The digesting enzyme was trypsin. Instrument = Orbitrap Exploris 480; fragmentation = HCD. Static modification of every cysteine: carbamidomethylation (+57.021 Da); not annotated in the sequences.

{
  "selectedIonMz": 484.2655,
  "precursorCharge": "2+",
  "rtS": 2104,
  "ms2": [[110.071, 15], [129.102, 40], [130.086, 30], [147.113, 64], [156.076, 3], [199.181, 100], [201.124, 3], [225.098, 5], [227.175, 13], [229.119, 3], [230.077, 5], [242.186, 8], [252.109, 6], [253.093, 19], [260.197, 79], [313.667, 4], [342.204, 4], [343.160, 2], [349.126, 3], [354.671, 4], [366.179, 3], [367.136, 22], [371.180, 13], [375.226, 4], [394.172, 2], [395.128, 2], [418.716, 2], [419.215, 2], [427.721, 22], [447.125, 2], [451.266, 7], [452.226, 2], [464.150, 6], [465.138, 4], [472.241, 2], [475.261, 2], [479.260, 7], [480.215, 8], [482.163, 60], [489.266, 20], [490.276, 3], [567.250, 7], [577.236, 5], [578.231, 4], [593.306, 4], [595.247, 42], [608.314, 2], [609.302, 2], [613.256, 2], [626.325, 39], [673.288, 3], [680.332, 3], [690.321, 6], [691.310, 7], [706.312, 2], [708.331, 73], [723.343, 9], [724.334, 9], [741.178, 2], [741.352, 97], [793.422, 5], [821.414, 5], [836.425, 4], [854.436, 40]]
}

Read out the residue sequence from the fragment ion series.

For the precursor at m/z 484.2655 in charge state 2+, the neutral mass is 966.516 Da.

We read the y series from the C-terminus, starting from water plus a proton (19.018):
y1 147.113: +128.095 = K
y2 260.197: +113.084 = L/I
y3 375.226: +115.029 = D
y4 489.266: +114.040 = N
y5 626.325: +137.059 = H
y6 741.352: +115.027 = D
y7 854.436: +113.084 = L/I
Beyond the last y ion, up to the whole peptide (MH+): 113.09 = L/I

b ions, from the N-terminus, starting at a proton (1.007):
b2 227.175: +226.168 = tentatively L/I + L/I
b3 342.204: +115.029 = D
b4 479.260: +137.056 = H
b5 593.306: +114.046 = N
b6 708.331: +115.025 = D
b7 821.414: +113.083 = L/I
From the last b ion up to MH+ less water: 128.10 = K

matched_peptide = IIDHNDIK; calculated_mass = 966.513 Da. Telling L from I takes more than these masses.

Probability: 0.99
Matched peaks: y1 at 147.113; y2 at 260.197; y3 at 375.226; y4 at 489.266; y5 at 626.325; y5^2 at 313.667; y6 at 741.352; y6^2 at 371.180; y7 at 854.436; y7^2 at 427.721; b2 at 227.175; b3 at 342.204; b4 at 479.260; b5 at 593.306; b6 at 708.331; b6^2 at 354.671; b7 at 821.414; y1-H2O at 129.102; y1-NH3 at 130.086; y2-H2O at 242.186; y4-NH3 at 472.241; y5-H2O at 608.314; y5-NH3 at 609.302; y6-H2O at 723.343; y7-H2O at 836.425; y7-H2O^2 at 418.716; b6-H2O at 690.321; b6-NH3 at 691.310; a2 at 199.181; a4 at 451.266; a6 at 680.332; a7 at 793.422; parent-H2O^2 at 475.261; int ID-CO at 201.124; int DH-CO at 225.098; int ID at 229.119; int ND at 230.077; int HN at 252.109; int DH at 253.093; int NDI at 343.160; int IDH at 366.179; int DHN at 367.136; int DHND at 482.163; imm(H) at 110.071